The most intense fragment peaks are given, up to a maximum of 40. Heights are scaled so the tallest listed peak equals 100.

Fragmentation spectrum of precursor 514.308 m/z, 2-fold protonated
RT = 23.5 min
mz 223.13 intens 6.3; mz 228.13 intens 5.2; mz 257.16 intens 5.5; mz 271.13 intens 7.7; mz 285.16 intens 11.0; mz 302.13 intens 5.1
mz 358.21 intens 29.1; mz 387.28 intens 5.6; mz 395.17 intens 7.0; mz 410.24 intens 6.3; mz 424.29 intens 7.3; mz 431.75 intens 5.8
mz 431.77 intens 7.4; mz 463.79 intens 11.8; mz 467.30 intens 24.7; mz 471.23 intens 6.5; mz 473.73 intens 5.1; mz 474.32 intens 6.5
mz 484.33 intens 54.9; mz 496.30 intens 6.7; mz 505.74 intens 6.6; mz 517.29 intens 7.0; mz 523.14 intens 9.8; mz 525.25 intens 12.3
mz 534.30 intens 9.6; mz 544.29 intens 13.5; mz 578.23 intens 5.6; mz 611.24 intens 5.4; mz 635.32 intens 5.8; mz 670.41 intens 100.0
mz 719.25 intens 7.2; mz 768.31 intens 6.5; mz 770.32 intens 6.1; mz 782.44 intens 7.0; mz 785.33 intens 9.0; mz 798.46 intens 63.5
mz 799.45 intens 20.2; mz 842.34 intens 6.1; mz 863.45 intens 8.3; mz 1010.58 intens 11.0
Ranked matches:
#1 TKQWPLVR (99%)
Mods: none; Molecular formula: C48H78N14O11; Calculated mass: 1026.5974 Da; Matched intensity: 57%; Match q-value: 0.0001; Taxon: Brucella abortus; Neutral mass: 1026.601 Da
Assignments:
387.28 y3 +LVR
484.33 y4 +P
670.41 y5 +W
798.46 y6 +Q
463.79 y7²⁺ +K
358.21 b3 +TKQ
544.29 b4 +W
257.16 y2-NH3
467.30 y4-NH3

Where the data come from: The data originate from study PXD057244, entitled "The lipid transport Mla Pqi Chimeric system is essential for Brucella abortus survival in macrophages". The sample is from Brucella abortus. Sample details: material: cell lysate; extract: Strep-tag affinity pull-down of MpcA (MagStrep XT beads). Digestion: trypsin. Tandem mass spectra were obtained on timsTOF Pro.